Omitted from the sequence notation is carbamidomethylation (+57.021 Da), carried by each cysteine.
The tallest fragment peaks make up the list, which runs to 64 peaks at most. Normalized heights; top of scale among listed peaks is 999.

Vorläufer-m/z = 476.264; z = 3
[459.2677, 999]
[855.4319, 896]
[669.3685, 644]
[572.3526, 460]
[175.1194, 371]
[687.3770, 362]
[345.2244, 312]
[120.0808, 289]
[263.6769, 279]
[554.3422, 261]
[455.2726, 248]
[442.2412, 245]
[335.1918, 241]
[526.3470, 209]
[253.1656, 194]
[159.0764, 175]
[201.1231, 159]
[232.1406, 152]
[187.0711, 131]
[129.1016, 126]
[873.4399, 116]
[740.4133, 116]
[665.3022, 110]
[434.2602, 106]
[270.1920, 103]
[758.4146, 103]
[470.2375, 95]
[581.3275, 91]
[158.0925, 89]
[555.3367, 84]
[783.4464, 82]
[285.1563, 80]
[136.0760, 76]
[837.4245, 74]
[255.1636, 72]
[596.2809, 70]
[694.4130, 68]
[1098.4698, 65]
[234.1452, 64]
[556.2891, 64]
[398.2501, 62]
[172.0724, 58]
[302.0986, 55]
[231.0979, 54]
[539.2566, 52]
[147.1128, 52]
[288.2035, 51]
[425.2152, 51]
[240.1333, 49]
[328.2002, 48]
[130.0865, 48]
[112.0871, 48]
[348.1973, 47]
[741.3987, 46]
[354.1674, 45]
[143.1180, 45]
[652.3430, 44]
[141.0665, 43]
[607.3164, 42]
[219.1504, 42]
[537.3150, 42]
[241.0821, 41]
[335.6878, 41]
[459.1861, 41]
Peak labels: y1 +R 175.1194; y2 +L 288.2035; y3 +G 345.2244; y4 +N 459.2677; y5 +I 572.3526; y6 +D 687.3770; y7 +A 758.4146; y8 +D 873.4399; b2 +LR 270.1920; b3 +Q 398.2501; b4 +G 455.2726; b5 +V 554.3422; b6 +D 669.3685; b6++ 335.1918; b7 +A 740.4133; b8 +D 855.4319; y1-NH3 158.0925; y3-NH3 328.2002; y4-NH3 442.2412; b2-NH3 253.1656; b5-NH3 537.3150; b6-NH3 652.3430; b8-H2O 837.4245; a5 526.3470; int DA-CO 159.0764; int NG 172.0724; int DA 187.0711; int QGV 285.1563; int DAD 302.0986; R-NH3 immonium 112.0871
Proposed peptide: LRQGVDADINGLR
Assignment confidence: secure
Modified residues: none | Theoretical neutral mass: 1425.7688 Da | Share of listed intensity explained: 71% | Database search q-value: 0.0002 | Organism: Homo sapiens | Observed mass: 1425.770 Da | Residues the ladder does not order: L1-R2

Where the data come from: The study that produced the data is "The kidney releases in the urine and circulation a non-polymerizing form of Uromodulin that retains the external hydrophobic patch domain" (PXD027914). Material from Homo sapiens was analysed. The sample: material: urine; method: Orbitrap Exploris 480, FAIMS 3 compensation voltages, 180 min gradient. Protease: trypsin. Fragmentation was done with HCD.